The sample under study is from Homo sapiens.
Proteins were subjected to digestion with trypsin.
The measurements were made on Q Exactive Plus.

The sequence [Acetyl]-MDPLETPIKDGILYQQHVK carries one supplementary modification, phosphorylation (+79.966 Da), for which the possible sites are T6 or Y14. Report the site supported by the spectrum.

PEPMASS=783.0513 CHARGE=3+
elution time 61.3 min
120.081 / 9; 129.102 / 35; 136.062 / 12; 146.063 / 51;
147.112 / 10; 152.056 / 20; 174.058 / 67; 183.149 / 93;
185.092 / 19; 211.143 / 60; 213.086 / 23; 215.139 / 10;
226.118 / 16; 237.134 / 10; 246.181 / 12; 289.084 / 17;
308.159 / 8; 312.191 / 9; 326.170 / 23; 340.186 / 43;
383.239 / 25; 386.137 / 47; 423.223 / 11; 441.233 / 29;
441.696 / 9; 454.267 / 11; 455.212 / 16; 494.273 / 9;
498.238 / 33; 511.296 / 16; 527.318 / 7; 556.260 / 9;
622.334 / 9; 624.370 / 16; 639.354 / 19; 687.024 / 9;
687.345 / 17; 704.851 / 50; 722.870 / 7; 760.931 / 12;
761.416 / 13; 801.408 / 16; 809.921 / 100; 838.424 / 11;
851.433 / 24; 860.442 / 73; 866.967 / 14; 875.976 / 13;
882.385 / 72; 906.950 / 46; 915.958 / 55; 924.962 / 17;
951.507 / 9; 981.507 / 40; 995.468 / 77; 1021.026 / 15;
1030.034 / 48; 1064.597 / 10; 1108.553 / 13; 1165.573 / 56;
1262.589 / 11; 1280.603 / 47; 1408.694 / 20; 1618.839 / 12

Y14 is the site: [Acetyl]-MDPLETPIKDGILY[Phospho]QQHVK. The signal assigned to y13++ at 809.921, y6 at 882.385 and y7 at 995.468 is compatible with Y14 and not with T6.

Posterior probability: 99%
Annotated peaks: {"129.10": "y1-H2O", "146.06": "a1", "147.11": "y1", "174.06": "b1", "183.15": "internal PL-CO", "185.09": "internal DP-CO", "211.14": "internal PL", "213.09": "internal DP", "237.13": "internal HV", "246.18": "y2", "289.08": "b2", "312.19": "internal TPI", "326.17": "internal DPL", "340.19": "internal PLE", "383.24": "y3", "386.14": "b3", "441.23": "internal PLET", "441.70": "y6++", "454.27": "internal PIKD", "455.21": "internal DPLE", "494.27": "y4-NH3", "498.24": "y7++", "511.30": "y4", "622.33": "y5-NH3", "624.37": "internal PIKDGI", "639.35": "y5", "687.02": "y17+++", "704.85": "y11++", "801.41": "y13-NH3++", "809.92": "y13++", "851.43": "y14-H2O++", "860.44": "y14++", "882.39": "y6", "915.96": "y15-H2O++", "924.96": "y15++", "981.51": "y16++", "995.47": "y7", "1021.03": "y17-H2O++", "1030.03": "y17++", "1108.55": "y8", "1165.57": "y9", "1262.59": "y10-H2O", "1280.60": "y10", "1408.69": "y11", "1618.84": "y13"}